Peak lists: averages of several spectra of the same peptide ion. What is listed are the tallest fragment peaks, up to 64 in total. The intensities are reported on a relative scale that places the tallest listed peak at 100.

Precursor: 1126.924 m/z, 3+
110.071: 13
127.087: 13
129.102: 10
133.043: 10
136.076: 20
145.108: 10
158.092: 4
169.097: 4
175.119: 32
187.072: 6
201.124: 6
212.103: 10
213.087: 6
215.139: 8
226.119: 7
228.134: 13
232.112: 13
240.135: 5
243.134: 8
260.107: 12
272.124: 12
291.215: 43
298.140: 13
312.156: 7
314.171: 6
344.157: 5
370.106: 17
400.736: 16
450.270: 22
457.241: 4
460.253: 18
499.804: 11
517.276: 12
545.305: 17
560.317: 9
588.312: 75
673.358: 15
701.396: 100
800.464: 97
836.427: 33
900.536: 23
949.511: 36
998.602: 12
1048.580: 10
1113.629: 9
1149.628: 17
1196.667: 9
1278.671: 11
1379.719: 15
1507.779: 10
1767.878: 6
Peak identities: 133.043 -> Imm-C(cam), 136.076 -> Imm-Y, 145.108 -> intact tag, 158.092 -> y1-NH3, 175.119 -> y1, 187.072 -> EG internal, 201.124 -> TV internal, 215.139 -> TI internal, 228.134 -> VQ internal, 232.112 -> VC(cam)-CO internal, 243.134 -> IE internal, 260.107 -> VC(cam) internal, 314.171 -> VVD internal, 344.157 -> y3-NH3, 457.241 -> y4-NH3, 460.253 -> b3, 517.276 -> b4, 545.305 -> y5, 560.317 -> a5, 588.312 -> b5, 673.358 -> y6, 701.396 -> b6, 800.464 -> b7, 836.427 -> y7, 949.511 -> y8, 998.602 -> b9, 1048.580 -> y9, 1113.629 -> b10, 1149.628 -> y10, 1196.667 -> b11-H2O, 1278.671 -> y11, 1379.719 -> y12, 1507.779 -> y13
Candidate: (itraq4)-VTDGALVVVDTIEGVC(cam)VQTETVLYQALGER, almost certain, 99%
Chemical formula: C144[13C]3H244N37[15N]O50S; Calculated mass: 3377.7510 Da; Share of listed intensity explained: 73%; Bonds covered: 17 of 29

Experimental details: This sample is of Plasmodium falciparum origin. Spectra were acquired by HCD fragmentation.